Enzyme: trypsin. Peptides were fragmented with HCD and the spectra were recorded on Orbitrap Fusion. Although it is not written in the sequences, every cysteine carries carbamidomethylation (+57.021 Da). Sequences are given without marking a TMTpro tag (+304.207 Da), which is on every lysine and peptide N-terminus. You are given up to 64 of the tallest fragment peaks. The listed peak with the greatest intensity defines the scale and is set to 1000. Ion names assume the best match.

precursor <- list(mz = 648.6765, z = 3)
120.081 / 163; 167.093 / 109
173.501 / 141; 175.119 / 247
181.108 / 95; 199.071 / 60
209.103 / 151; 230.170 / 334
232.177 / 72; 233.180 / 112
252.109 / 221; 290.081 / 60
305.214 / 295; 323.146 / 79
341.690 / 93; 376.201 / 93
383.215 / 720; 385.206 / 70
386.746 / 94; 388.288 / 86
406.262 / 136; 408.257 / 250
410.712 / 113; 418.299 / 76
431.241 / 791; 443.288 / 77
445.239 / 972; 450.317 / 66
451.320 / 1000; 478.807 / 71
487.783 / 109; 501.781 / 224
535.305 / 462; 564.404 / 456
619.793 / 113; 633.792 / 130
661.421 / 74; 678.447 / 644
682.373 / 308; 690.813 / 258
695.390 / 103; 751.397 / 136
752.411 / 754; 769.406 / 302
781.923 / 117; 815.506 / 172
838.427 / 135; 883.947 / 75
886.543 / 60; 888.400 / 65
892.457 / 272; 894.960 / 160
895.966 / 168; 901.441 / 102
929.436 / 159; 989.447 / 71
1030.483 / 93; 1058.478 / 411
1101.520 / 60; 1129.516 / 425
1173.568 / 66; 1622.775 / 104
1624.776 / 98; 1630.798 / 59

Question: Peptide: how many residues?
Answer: Peptide length = 11 residues.

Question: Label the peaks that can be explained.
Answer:
451.32	y1
678.45	y3
535.31	b2
564.40	y2
1129.52	b7
1058.48	b6
682.37	b3
769.41	b4
305.21	tag ion
690.81	b9++
408.26	y4++
252.11	internal-HN
815.51	y4
120.08	imm F
929.44	b5
209.10	internal-AH
406.26	b1
751.40	b4-H2O
633.79	b8++
901.44	a5
181.11	internal-AH-CO
1030.48	a6
323.15	internal-AHN
661.42	y3-NH3
290.08	internal-CE
886.54	y5
1101.52	a7

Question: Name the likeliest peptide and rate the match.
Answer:
#1 TEFSCEAHNIK (near certain)

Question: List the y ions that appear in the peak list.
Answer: y1, y2, y3, y4 and y5.

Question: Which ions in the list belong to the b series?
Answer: b1, b2, b3, b4, b5, b6, b7, b8 and b9.

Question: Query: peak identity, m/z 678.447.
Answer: That peak, m/z 678.447, is y3: the last 3 residues (NIK), charge 1+.

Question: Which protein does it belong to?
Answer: Tyrosine-protein kinase receptor TYRO3 (Tyro3, P55146), residues 189 to 199.